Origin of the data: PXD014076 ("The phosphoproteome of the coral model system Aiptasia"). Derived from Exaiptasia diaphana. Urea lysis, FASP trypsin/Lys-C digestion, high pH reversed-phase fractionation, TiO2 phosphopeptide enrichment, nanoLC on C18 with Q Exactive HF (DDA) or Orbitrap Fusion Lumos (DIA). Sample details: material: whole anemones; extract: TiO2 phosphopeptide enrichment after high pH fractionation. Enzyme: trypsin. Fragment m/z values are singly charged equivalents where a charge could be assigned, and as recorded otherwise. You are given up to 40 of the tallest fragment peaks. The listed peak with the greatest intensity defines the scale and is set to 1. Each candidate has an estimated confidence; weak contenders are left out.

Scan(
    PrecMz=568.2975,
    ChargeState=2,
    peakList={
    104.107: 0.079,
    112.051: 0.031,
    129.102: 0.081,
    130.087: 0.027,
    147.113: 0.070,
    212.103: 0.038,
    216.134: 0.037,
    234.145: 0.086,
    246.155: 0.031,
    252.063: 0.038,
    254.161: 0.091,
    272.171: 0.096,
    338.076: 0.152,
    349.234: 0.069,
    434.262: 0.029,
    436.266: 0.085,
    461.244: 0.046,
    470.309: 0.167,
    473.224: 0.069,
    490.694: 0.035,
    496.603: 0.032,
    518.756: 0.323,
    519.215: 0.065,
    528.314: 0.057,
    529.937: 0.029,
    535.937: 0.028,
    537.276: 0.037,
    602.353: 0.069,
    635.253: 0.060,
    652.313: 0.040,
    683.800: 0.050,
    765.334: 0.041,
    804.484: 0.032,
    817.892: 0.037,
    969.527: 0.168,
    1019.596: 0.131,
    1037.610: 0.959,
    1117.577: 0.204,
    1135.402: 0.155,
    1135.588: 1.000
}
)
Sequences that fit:
1. RPLS[+79.9663]PASLSK [90%]
Precursor mass error: +0.5 ppm
Explained intensity: 34%
Backbone bonds with an ion: 5 of 9
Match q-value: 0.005
Protein match: EF-hand domain-containing protein (A0A913WWX4)
Neutral mass: 1134.580 Da
Fragment matches: y1-18 129.10 | y1-17 130.09 | y1 147.11 | y2-18 216.13 | y2 234.15 | b2 254.16 | b3-18 349.23 | y4 434.26 | b4-98 436.27 | y6 602.35 | parent 1135.59